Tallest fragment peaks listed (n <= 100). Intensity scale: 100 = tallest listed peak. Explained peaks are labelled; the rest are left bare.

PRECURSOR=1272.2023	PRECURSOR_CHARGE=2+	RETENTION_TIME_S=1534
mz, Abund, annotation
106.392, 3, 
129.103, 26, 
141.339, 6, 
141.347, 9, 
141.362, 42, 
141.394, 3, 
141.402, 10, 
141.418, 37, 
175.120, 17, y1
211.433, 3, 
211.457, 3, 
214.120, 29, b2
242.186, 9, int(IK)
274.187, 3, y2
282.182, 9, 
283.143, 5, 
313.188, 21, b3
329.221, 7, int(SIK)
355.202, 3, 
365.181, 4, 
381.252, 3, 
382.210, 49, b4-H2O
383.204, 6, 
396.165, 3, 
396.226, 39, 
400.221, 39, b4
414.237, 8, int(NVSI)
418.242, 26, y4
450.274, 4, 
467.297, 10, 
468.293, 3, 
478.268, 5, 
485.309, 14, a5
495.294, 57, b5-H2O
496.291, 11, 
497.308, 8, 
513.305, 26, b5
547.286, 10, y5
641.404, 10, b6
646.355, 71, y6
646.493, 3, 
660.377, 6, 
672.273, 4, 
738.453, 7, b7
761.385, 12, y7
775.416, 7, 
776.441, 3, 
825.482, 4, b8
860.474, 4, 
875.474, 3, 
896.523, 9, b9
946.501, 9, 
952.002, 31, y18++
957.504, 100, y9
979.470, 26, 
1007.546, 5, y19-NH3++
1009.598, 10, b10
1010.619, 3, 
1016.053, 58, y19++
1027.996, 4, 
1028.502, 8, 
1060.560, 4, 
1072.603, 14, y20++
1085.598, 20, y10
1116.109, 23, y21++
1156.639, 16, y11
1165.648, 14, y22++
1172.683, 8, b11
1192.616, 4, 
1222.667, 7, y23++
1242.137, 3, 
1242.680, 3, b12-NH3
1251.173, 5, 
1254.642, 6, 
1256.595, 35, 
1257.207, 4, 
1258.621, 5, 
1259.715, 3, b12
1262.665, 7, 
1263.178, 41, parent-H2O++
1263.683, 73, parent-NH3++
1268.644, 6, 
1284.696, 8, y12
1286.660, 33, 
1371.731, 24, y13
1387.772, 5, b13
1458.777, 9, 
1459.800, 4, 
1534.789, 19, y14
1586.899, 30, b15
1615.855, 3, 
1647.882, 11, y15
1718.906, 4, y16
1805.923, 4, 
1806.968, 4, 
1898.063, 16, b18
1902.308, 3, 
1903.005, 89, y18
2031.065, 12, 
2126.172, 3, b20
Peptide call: VNVSIKPSALYSQAKPVDVEGSVR
Chance of being right: 99%
Competing matches: none close
Monoisotopic mass: 2542.3755 Da | Error: +5.7 ppm | Explained intensity: 69% | Backbone bonds with an ion: 21 of 23 | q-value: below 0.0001 | Source protein: L-glutamate gamma-semialdehyde dehydrogenase (putA, Q725V6) | Organism: Nitratidesulfovibrio vulgaris | Neutral mass: 2542.390 Da | Stretches of unproven order: P16-V17, G21-S22

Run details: Species in the dataset: Nitratidesulfovibrio vulgaris str. Hildenborough and Methanococcus maripaludis S2. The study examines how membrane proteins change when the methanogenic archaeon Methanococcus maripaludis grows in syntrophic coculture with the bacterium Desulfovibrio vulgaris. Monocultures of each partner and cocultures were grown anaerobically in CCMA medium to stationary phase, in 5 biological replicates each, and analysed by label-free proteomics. Conditions of this sample: material: whole cells; medium: CCMA medium, anaerobic, 37 °C; time: stationary phase. Peptides were generated by digestion with trypsin. Fragment spectra were generated by HCD and measured on Orbitrap Exploris 480.